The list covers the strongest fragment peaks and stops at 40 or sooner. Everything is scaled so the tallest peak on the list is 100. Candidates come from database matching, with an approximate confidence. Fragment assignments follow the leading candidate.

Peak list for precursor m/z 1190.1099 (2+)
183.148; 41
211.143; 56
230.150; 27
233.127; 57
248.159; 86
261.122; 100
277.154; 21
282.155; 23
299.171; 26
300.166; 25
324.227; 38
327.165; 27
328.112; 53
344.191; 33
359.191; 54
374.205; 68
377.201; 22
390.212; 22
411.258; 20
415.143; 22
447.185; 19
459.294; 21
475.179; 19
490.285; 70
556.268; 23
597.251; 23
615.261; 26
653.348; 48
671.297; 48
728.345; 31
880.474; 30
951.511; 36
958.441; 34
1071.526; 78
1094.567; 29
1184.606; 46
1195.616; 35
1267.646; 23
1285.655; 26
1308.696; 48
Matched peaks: 248.159 [y2]; 377.201 [y3]; 490.285 [y4]; 653.348 [y5]; 880.474 [y7]; 951.511 [y8]; 1094.567 [y9]; 1195.616 [y10]; 1308.696 [y11]; 230.150 [b2]; 344.191 [b3]; 556.268 [b5]; 671.297 [b6]; 958.441 [b9]; 1071.526 [b10]; 1184.606 [b11]; 1285.655 [b12]; 359.191 [y3-H2O]; 327.165 [b3-NH3]; 1267.646 [b12-H2O]; 277.154 [int LY]; 299.171 [int ANL]; 328.112 [int PDD]; 415.143 [int PDDS]; 615.261 [int PDDSSL]
Plausible peptides:
* KTNPDDSSLILTE(+14.02)ANLYLETK (90%)
Modifications: methylation on E13; Formula: C104H171N25O38; Monoisotopic mass: 2378.2217 Da; Precursor error: -6.9 ppm; Measured neutral mass: 2378.205 Da; Residues the ladder does not order: K1-T2, P4-D5, S7-L9, N15-L16, T20-K21

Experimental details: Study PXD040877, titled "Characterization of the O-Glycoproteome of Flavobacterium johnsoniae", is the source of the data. Sample species: Flavobacterium johnsoniae UW101. Proteins were subjected to digestion with trypsin. Which instrument? Orbitrap Fusion Lumos.